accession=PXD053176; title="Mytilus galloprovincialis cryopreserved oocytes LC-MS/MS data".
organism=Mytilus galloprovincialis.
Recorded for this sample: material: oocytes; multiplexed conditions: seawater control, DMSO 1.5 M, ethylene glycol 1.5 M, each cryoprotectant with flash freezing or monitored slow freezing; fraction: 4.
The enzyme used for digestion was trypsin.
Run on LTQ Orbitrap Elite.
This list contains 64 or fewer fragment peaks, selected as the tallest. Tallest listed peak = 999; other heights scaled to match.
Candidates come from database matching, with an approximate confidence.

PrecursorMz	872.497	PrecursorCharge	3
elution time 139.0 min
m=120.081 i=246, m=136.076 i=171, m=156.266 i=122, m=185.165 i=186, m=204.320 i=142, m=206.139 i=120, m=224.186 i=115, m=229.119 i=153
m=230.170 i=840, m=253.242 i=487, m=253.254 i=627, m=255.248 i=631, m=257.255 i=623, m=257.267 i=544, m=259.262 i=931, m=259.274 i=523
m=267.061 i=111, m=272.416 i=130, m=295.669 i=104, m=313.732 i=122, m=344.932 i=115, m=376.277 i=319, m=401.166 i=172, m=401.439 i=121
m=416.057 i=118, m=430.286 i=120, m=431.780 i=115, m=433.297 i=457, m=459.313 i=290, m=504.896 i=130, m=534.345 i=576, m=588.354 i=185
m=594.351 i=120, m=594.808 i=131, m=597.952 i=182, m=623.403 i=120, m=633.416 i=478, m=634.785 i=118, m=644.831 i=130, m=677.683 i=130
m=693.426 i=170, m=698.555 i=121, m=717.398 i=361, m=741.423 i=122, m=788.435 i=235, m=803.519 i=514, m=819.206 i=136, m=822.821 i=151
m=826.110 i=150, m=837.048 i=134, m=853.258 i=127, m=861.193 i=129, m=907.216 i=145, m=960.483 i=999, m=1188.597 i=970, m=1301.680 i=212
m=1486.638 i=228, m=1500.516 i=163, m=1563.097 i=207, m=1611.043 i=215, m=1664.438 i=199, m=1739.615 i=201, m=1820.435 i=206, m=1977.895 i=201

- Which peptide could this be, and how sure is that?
    TK(tmt)EEAGDIDILVNNAGIVTGK(tmt) (prob. 0.99)

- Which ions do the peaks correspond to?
  230.170 [whole tag] | 376.277 [y1] | 401.166 [internal-GDID] | 433.297 [y2] | 459.313 [b2] | 534.345 [y3] | 588.354 [b3] | 633.416 [y4] | 717.398 [b4] | 788.435 [b5] | 803.519 [y6] | 960.483 [b7] | 1188.597 [b9] | 1301.680 [b10]